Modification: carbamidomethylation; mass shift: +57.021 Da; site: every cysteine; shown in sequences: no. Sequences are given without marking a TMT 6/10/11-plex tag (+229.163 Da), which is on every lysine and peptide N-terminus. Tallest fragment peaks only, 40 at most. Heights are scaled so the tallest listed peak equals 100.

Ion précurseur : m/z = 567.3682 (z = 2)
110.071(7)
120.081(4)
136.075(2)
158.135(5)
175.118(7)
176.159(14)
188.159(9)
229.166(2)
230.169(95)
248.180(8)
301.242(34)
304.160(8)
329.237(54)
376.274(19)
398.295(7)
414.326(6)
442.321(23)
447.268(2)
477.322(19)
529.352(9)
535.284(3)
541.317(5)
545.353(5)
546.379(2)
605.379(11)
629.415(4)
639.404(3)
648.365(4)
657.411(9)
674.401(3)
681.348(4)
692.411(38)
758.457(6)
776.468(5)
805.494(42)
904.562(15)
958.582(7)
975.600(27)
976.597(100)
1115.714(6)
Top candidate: VLSAGTK [0.60]; else LVSAGTK [0.15]; else none of these [0.25]
These differ by one swap of neighbours.
Measured neutral mass: 1132.722 Da
Annotation, taking the likeliest candidate: 230.169: whole tag | 301.242: a_1 | 329.237: b_1 | 376.274: y_1 | 414.326: a_2 | 442.321: b_2 | 477.322: y_2 | 529.352: b_3 | 605.379: y_4 | 629.415: a_5 | 639.404: b_5-H2O | 657.411: b_5 | 674.401: y_5-H2O | 692.411: y_5 | 758.457: b_6 | 805.494: y_6

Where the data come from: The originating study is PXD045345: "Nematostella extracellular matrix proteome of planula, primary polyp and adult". In terms of species, the sample is from Nematostella vectensis. Proteolysis: trypsin. MS instrument: Q Exactive.